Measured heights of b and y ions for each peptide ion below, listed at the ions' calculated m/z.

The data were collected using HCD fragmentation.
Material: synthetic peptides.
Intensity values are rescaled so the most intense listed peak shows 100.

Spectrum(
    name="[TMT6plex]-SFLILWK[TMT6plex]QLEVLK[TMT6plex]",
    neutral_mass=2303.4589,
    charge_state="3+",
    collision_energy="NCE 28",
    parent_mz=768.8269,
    msms={673.934: (100, "b7^2"), 737.963: (100, "b8^2"), 751.479: (100, "y8^2"), 794.505: (100, "b9^2")}
)

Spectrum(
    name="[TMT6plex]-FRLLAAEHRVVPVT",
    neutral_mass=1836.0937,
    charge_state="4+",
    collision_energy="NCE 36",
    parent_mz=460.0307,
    msms={110.071: (4, "H immonium"), 120.066: (45, "y1"), 267.173: (5, "b2^2"), 316.187: (1, "y3"), 323.716: (1, "b3^2"), 380.258: (2, "b4^2"), 389.899: (2, "b8^3"), 415.776: (3, "b5^2"), 441.933: (100, "b9^3"), 451.295: (6, "b6^2"), 474.956: (66, "b10^3"), 507.979: (87, "b11^3"), 515.816: (19, "b7^2"), 540.330: (42, "b12^3"), 573.352: (5, "b13^3"), 584.345: (5, "b8^2"), 662.396: (3, "b9^2"), 711.930: (4, "b10^2"), 761.464: (4, "b11^2"), 1030.625: (1, "b7")}
)

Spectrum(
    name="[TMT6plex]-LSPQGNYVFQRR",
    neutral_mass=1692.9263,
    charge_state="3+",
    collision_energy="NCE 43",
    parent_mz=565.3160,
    msms={175.119: (56, "y1"), 303.677: (3, "y4^2"), 331.220: (3, "y2"), 343.254: (34, "b1"), 353.211: (2, "y5^2"), 430.286: (100, "b2"), 434.743: (3, "y6^2"), 459.279: (2, "y3"), 491.764: (2, "y7^2"), 520.275: (2, "y8^2"), 584.305: (2, "y9^2"), 606.347: (10, "y4"), 632.831: (14, "y10^2"), 655.398: (13, "b4"), 676.347: (9, "y11^2"), 705.415: (3, "y5"), 712.419: (14, "b5"), 826.462: (20, "b6"), 989.525: (2, "b7"), 1039.543: (2, "y8")}
)

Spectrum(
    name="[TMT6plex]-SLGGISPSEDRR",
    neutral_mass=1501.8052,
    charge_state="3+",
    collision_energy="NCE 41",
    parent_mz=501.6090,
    msms={166.114: (44, "y2^2"), 175.119: (42, "y1"), 223.627: (9, "y3^2"), 317.202: (14, "b1"), 331.220: (15, "y2"), 331.664: (2, "y5^2"), 380.191: (15, "y6^2"), 423.707: (9, "y7^2"), 430.286: (11, "b2"), 446.247: (2, "y3"), 480.249: (1, "y8^2"), 487.308: (22, "b3"), 537.270: (4, "y10^2"), 544.329: (100, "b4"), 593.812: (3, "y11^2"), 657.413: (22, "b5"), 662.322: (3, "y5"), 744.445: (9, "b6"), 759.374: (4, "y6"), 846.406: (2, "y7"), 1172.600: (2, "b10")}
)

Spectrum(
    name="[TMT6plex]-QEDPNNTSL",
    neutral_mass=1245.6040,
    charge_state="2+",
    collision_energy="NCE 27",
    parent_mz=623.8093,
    msms={132.102: (6, "y1"), 219.134: (45, "y2"), 320.182: (10, "y3"), 358.229: (4, "b1"), 434.225: (3, "y4"), 487.271: (8, "b2"), 602.298: (100, "b3"), 645.320: (6, "y6"), 699.351: (6, "b4"), 813.394: (47, "b5"), 927.437: (41, "b6"), 1028.485: (29, "b7"), 1115.517: (3, "b8")}
)

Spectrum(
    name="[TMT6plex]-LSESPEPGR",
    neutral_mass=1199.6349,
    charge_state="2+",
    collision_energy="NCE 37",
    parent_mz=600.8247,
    msms={175.119: (25, "y1"), 232.140: (1, "y2"), 329.193: (100, "y3"), 343.254: (21, "b1"), 430.286: (9, "b2"), 555.289: (11, "y5"), 559.329: (28, "b3"), 642.321: (25, "y6"), 646.361: (33, "b4"), 743.414: (2, "b5"), 771.363: (5, "y7"), 858.395: (28, "y8"), 872.456: (72, "b6"), 1026.531: (10, "b8")}
)

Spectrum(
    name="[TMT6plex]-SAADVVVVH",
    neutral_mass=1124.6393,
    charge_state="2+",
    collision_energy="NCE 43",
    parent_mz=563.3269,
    msms={156.077: (51, "y1"), 255.145: (7, "y2"), 317.202: (4, "b1"), 388.239: (5, "b2"), 459.276: (6, "b3"), 574.303: (100, "b4"), 673.372: (64, "b5"), 772.440: (34, "b6"), 871.509: (5, "b7")}
)

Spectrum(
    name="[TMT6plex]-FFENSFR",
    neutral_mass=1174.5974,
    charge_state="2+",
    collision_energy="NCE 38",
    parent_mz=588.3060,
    msms={175.119: (100, "y1"), 322.187: (16, "y2"), 377.239: (47, "b1"), 409.219: (11, "y3"), 523.262: (40, "y4"), 524.307: (31, "b2"), 652.305: (9, "y5"), 653.350: (50, "b3"), 767.393: (42, "b4"), 799.373: (29, "y6"), 854.425: (31, "b5")}
)

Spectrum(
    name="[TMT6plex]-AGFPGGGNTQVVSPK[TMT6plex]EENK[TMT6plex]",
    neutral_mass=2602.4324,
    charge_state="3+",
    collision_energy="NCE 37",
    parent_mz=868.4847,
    msms={120.081: (2, "F immonium"), 301.207: (21, "b1"), 358.229: (36, "b2"), 376.276: (22, "y1"), 490.319: (17, "y2"), 505.297: (100, "b3"), 553.335: (2, "y5^2"), 601.861: (54, "y6^2"), 619.361: (15, "y3"), 645.377: (49, "y7^2"), 659.371: (11, "b5"), 694.911: (19, "y8^2"), 716.393: (10, "b6"), 744.445: (8, "y9^2"), 748.404: (12, "y4"), 773.414: (12, "b7"), 808.475: (5, "y10^2"), 858.998: (6, "y11^2"), 887.457: (17, "b8"), 916.020: (2, "y12^2"), 928.525: (3, "b15^2"), 944.531: (4, "y13^2"), 973.041: (4, "y14^2"), 988.505: (11, "b9"), 993.046: (3, "b16^2"), 1001.552: (4, "y15^2"), 1050.078: (32, "y16^2"), 1057.568: (3, "b17^2"), 1105.662: (4, "y5"), 1114.589: (4, "b18^2"), 1116.564: (17, "b10"), 1123.613: (4, "y17^2"), 1152.123: (2, "y18^2"), 1202.714: (29, "y6"), 1215.632: (18, "b11"), 1289.747: (25, "y7"), 1314.700: (7, "b12"), 1388.815: (10, "y8"), 1401.732: (4, "b13"), 1487.883: (3, "y9")}
)

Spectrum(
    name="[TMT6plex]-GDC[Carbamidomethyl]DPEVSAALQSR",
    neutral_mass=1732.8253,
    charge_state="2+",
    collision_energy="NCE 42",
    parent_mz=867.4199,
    msms={175.119: (31, "y1"), 262.151: (10, "y2"), 287.192: (12, "b1"), 390.210: (4, "y3"), 402.219: (42, "b2"), 503.294: (3, "y4"), 562.249: (11, "b3"), 574.331: (7, "y5"), 645.368: (5, "y6"), 677.276: (100, "b4"), 732.400: (7, "y7"), 774.329: (3, "b5"), 831.468: (14, "y8"), 903.372: (31, "b6"), 1057.564: (64, "y10"), 1089.472: (4, "b8"), 1160.509: (4, "b9"), 1231.546: (3, "b10")}
)

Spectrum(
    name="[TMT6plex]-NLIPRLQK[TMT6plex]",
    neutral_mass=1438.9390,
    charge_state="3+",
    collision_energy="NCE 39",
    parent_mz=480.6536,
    msms={344.213: (58, "b1"), 376.276: (49, "y1"), 387.263: (3, "y4^2"), 412.271: (15, "b5^2"), 435.790: (17, "y5^2"), 457.297: (100, "b2"), 492.332: (4, "y6^2"), 504.334: (23, "y2"), 532.843: (3, "b7^2"), 548.874: (9, "y7^2"), 570.381: (65, "b3"), 617.418: (31, "y3"), 870.572: (10, "y5")}
)

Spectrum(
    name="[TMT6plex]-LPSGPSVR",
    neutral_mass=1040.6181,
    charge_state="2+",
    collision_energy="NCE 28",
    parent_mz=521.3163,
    msms={175.119: (27, "y1"), 274.187: (2, "y2"), 343.254: (100, "b1"), 350.193: (3, "y7^2"), 458.272: (2, "y4"), 515.294: (3, "y5"), 527.339: (5, "b3"), 584.361: (10, "b4"), 602.326: (2, "y6"), 699.378: (95, "y7"), 768.445: (10, "b6"), 867.514: (11, "b7")}
)

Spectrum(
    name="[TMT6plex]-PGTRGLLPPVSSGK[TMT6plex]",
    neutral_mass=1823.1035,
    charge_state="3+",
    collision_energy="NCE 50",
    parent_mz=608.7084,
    msms={321.200: (41, "b4^2"), 349.711: (45, "b5^2"), 376.276: (64, "y1"), 384.244: (25, "b2"), 402.245: (4, "y6^2"), 406.253: (24, "b6^2"), 433.297: (40, "y2"), 462.795: (16, "b7^2"), 485.292: (26, "b3"), 511.321: (23, "b8^2"), 520.329: (44, "y3"), 559.848: (8, "b9^2"), 607.361: (100, "y4"), 641.393: (12, "b4"), 670.417: (8, "y11^2"), 698.415: (17, "b5"), 706.430: (35, "y5"), 749.451: (5, "y13^2"), 803.482: (39, "y6"), 811.499: (28, "b6"), 900.535: (15, "y7"), 924.583: (12, "b7")}
)

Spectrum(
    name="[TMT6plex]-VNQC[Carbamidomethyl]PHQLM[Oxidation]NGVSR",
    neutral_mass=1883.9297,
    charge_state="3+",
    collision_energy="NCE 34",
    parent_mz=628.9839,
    msms={175.119: (25, "y1"), 262.151: (8, "y2"), 329.239: (9, "b1"), 396.705: (2, "y7^2"), 418.241: (11, "y4"), 443.282: (8, "b2"), 460.735: (6, "y8^2"), 483.245: (76, "b6^2"), 529.264: (7, "y9^2"), 532.284: (15, "y5"), 547.274: (100, "b7^2"), 571.340: (31, "b3"), 577.790: (22, "y10^2"), 603.816: (33, "b8^2"), 677.334: (7, "b9^2"), 679.319: (15, "y6"), 731.371: (64, "b4"), 734.355: (4, "b10^2"), 762.866: (5, "b11^2"), 778.856: (3, "y13^2"), 792.403: (28, "y7"), 812.400: (5, "b12^2"), 855.916: (2, "b13^2"), 920.462: (24, "y8"), 965.482: (10, "b6"), 1057.521: (4, "y9"), 1154.573: (7, "y10")}
)